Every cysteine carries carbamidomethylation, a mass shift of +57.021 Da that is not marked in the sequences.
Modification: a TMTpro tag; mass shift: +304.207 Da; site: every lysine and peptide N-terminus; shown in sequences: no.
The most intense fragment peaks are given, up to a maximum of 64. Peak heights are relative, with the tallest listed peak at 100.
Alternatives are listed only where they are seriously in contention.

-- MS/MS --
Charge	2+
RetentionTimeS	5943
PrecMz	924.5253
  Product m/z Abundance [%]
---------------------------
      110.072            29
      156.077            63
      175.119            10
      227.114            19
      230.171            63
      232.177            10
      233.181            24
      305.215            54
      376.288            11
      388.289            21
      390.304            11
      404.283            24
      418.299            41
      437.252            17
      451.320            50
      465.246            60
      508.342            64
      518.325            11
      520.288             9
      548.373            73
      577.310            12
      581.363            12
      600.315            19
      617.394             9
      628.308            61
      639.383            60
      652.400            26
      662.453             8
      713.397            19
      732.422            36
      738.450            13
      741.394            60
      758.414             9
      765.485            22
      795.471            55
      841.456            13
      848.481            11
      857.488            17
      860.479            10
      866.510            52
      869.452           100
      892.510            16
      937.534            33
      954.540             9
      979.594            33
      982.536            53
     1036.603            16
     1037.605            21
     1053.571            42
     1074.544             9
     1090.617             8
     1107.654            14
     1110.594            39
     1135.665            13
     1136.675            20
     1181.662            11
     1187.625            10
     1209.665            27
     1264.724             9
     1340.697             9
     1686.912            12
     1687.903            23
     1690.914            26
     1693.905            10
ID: CYLQLAGVMGK
ID confidence: secure, 99%
Mods: only the fixed ones
Chemical formula: C70[13C]14H140N16[15N]4O21S2
Calculated mass: 1847.0294 Da
Share of listed intensity explained: 54%
Bond coverage: 10 of 10
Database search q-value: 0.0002
Protein: Transformation/transcription domain-associated protein (TRRAP, Q9Y4A5)
Location: 3085-3095
Precursor neutral mass: 1847.036 Da
Peak labels: 305.215: tag ion, 437.252: a(1), 451.320: y(1), 465.246: b(1), 508.342: y(2), 600.315: a(2), 628.308: b(2), 639.383: y(3), 713.397: a(3), 738.450: y(4), 741.394: b(3), 795.471: y(5), 841.456: a(4), 866.510: y(6), 869.452: b(4), 954.540: a(5), 979.594: y(7), 982.536: b(5), 1053.571: b(6), 1090.617: y(8)-NH3, 1107.654: y(8), 1110.594: b(7), 1181.662: a(8), 1209.665: b(8), 1340.697: b(9)

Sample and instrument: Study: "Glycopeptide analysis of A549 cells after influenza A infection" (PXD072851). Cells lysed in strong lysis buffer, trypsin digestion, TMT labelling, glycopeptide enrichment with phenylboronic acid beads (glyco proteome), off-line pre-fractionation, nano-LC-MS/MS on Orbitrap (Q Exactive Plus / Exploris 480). Conditions of this sample: organism: Homo sapiens; influenza A virus; strain: A549; material: cells; fraction: F14. The peptides come from proteins digested with trypsin. The experiment used HCD for fragmentation.